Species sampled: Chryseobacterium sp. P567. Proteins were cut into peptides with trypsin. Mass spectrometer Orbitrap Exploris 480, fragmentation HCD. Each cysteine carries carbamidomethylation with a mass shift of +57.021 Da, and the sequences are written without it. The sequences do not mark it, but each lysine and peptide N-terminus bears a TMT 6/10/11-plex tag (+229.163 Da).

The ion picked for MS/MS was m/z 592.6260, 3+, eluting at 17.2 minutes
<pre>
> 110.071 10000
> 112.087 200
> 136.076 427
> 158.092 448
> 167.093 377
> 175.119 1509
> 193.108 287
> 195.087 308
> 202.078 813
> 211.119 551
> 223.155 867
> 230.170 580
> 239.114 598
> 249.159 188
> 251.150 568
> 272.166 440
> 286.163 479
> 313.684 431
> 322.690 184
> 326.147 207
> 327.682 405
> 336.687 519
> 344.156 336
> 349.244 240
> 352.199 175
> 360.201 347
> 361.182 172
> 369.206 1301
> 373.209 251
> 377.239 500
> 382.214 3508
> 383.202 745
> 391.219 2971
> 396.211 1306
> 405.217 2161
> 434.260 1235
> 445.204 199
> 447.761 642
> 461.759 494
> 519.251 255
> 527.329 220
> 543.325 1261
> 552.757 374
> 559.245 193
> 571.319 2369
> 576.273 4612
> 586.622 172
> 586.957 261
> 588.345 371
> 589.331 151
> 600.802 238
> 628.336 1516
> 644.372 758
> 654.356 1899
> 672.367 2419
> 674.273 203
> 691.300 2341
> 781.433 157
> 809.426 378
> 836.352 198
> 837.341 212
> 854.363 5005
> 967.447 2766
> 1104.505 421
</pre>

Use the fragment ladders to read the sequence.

Precursor m/z 592.6260 at 3+ works out to 1774.856 Da neutral mass.

The y series is read from the C-terminus and starts from water plus a proton (19.018):
y1 175.119: +156.101 = R
y? 361.182: +186.063 = possibly W, or A + D, or E + G
y? 519.251: +158.069 = possibly A + S, or G + T
y? 576.273: +57.022 = G
y? 691.300: +115.027 = D
y? 854.363: +163.063 = Y
y? 967.447: +113.084 = L/I
y? 1104.505: +137.058 = H
What is left from the last y ion to MH+: 671.36 = a stretch that the mass alone does not identify

Reading from the N-terminal end, the b series starts at a proton (1.007):
b1 377.239: +376.232 = F with the terminal +229.16
b2 434.260: +57.021 = G
b3 571.319: +137.059 = H
b4 672.367: +101.048 = T
b5 809.426: +137.059 = H

Sequence with mass gaps: FGHTHLYDG[158.069][186.063]R. Leu and Ile weigh the same, so both are written L.

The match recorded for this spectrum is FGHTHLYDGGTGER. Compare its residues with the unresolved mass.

158.069: GT, 158.069 by calculation
186.063: GE, 186.064 by calculation
Peptide mass: 1774.859 Da (calculated).

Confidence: confident
Fragment matches: 110.071 is imm H, 112.087 is imm R-NH3, 136.076 is imm Y, 158.092 is y1-NH3, 167.093 is internal-GH-CO, 175.119 is y1, 195.087 is internal-GH, 211.119 is internal-HT-CO, 223.155 is internal-HL-CO, 230.170 is tag ion, 239.114 is internal-HT, 251.150 is internal-HL, 286.163 is b3(2+), 327.682 is b4-H2O(2+), 336.687 is b4(2+), 344.156 is y3-NH3, 349.244 is a1, 352.199 is internal-THL, 361.182 is y3, 377.239 is b1, 396.211 is b5-H2O(2+), 405.217 is b5(2+), 434.260 is b2, 445.204 is y4-NH3, 461.759 is b6(2+), 519.251 is y5, 543.325 is a3, 552.757 is y10(2+), 559.245 is y6-NH3, 571.319 is b3, 576.273 is y6, 586.622 is parent-H2O(3+), 586.957 is parent-NH3(3+), 600.802 is b8(2+), 644.372 is a4, 654.356 is b4-H2O, 672.367 is b4, 674.273 is y7-NH3, 691.300 is y7, 781.433 is a5, 809.426 is b5, 836.352 is y8-H2O, 837.341 is y8-NH3, 854.363 is y8, 967.447 is y9, 1104.505 is y10